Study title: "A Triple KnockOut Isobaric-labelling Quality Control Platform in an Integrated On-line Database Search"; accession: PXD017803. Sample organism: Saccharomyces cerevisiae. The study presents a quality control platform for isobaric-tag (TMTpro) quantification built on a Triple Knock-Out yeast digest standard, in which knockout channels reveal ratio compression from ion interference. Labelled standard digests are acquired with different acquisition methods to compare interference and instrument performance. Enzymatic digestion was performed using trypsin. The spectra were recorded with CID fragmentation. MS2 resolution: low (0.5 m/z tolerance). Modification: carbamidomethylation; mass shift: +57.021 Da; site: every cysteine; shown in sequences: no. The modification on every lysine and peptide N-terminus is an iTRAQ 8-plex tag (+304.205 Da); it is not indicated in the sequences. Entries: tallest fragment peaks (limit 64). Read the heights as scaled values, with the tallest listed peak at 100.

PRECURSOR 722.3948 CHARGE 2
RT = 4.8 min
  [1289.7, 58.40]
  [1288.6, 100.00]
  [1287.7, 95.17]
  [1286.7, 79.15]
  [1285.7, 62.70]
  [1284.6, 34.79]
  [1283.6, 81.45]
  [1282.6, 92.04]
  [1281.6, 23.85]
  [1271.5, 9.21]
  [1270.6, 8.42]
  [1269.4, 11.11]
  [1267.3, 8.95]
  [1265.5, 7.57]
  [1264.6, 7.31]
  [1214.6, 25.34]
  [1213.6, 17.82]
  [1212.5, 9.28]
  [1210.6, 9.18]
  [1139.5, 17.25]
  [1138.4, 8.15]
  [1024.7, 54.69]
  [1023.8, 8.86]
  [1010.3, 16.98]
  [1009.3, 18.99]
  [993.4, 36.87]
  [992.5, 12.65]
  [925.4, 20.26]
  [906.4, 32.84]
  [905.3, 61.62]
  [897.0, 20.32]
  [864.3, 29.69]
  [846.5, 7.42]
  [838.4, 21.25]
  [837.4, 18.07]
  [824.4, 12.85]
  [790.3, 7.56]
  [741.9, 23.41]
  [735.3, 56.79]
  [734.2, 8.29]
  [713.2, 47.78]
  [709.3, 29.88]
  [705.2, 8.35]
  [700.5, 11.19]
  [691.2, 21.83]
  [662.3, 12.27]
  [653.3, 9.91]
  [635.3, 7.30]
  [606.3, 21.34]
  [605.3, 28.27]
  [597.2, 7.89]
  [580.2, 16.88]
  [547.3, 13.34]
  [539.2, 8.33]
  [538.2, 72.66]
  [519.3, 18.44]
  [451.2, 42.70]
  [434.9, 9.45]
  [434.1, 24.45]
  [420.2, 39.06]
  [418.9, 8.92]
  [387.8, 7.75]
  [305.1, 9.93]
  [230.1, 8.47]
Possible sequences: {"DVTDEEK": "confident"}
Modified residues: only the fixed ones
Formula: C47[13C]14H102N14[15N]2O23
Calculated monoisotopic mass: 1442.7714 Da
Precursor error: +2.5 ppm
Intensity explained: 21%
Source protein: Clustered mitochondria protein 1 (CLU1, Q03690)
Annotated peaks:
  [1289.7, 58.40] <none>
  [1288.6, 100.00] <none>
  [1287.7, 95.17] <none>
  [1286.7, 79.15] <none>
  [1285.7, 62.70] <none>
  [1284.6, 34.79] <none>
  [1283.6, 81.45] <none>
  [1282.6, 92.04] <none>
  [1281.6, 23.85] <none>
  [1271.5, 9.21] <none>
  [1270.6, 8.42] <none>
  [1269.4, 11.11] <none>
  [1267.3, 8.95] <none>
  [1265.5, 7.57] <none>
  [1264.6, 7.31] <none>
  [1214.6, 25.34] <none>
  [1213.6, 17.82] <none>
  [1212.5, 9.28] <none>
  [1210.6, 9.18] <none>
  [1139.5, 17.25] <none>
  [1138.4, 8.15] <none>
  [1024.7, 54.69] <none>
  [1023.8, 8.86] <none>
  [1010.3, 16.98] <none>
  [1009.3, 18.99] <none>
  [993.4, 36.87] <b6>
  [992.5, 12.65] <none>
  [925.4, 20.26] <y5>
  [906.4, 32.84] <none>
  [905.3, 61.62] <none>
  [897.0, 20.32] <none>
  [864.3, 29.69] <b5>
  [846.5, 7.42] <b5-H2O>
  [838.4, 21.25] <none>
  [837.4, 18.07] <none>
  [824.4, 12.85] <y4>
  [790.3, 7.56] <none>
  [741.9, 23.41] <none>
  [735.3, 56.79] <b4>
  [734.2, 8.29] <none>
  [713.2, 47.78] <precursor-H2O^2>
  [709.3, 29.88] <y3>
  [705.2, 8.35] <none>
  [700.5, 11.19] <none>
  [691.2, 21.83] <none>
  [662.3, 12.27] <none>
  [653.3, 9.91] <none>
  [635.3, 7.30] <none>
  [606.3, 21.34] <none>
  [605.3, 28.27] <none>
  [597.2, 7.89] <none>
  [580.2, 16.88] <y2>
  [547.3, 13.34] <none>
  [539.2, 8.33] <none>
  [538.2, 72.66] <none>
  [519.3, 18.44] <b2>
  [451.2, 42.70] <y1>
  [434.9, 9.45] <none>
  [434.1, 24.45] <none>
  [420.2, 39.06] <b1>
  [418.9, 8.92] <none>
  [387.8, 7.75] <none>
  [305.1, 9.93] <none>
  [230.1, 8.47] <none>